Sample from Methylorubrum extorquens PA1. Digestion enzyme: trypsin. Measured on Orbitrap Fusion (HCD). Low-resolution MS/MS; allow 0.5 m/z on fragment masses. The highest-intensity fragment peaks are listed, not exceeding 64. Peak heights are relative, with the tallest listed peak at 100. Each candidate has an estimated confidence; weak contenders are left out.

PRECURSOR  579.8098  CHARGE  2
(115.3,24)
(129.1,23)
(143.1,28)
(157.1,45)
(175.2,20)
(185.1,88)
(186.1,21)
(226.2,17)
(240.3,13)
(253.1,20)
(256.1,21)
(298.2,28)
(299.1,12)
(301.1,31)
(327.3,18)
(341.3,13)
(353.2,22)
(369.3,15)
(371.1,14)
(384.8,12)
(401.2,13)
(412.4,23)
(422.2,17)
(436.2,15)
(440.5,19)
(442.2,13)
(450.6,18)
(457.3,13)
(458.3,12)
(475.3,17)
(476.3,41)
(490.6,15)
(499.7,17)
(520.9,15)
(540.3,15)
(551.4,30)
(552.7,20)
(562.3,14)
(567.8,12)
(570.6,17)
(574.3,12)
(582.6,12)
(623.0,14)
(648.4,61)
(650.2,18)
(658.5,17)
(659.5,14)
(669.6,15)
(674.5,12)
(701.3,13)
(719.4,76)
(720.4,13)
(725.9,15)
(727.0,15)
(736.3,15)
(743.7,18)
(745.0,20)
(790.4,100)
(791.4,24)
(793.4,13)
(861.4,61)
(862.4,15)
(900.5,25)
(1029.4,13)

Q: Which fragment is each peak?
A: 157.1 = a2, 175.2 = y1, 185.1 = b2, 298.2 = b3, 341.3 = a4, 369.3 = b4, 412.4 = a5, 422.2 = b5-H2O or y9-H2O(2+), 440.5 = b5, 476.3 = y4, 574.3 = y5-NH3, 648.4 = y6, 719.4 = y7, 720.4 = y7 13C, 790.4 = y8, 791.4 = y8 13C, 861.4 = y9, 862.4 = y9 13C

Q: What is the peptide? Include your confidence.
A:
1) ALLAAAGDATER 99%

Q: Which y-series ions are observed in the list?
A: y1, y4, y6, y7, y8 and y9.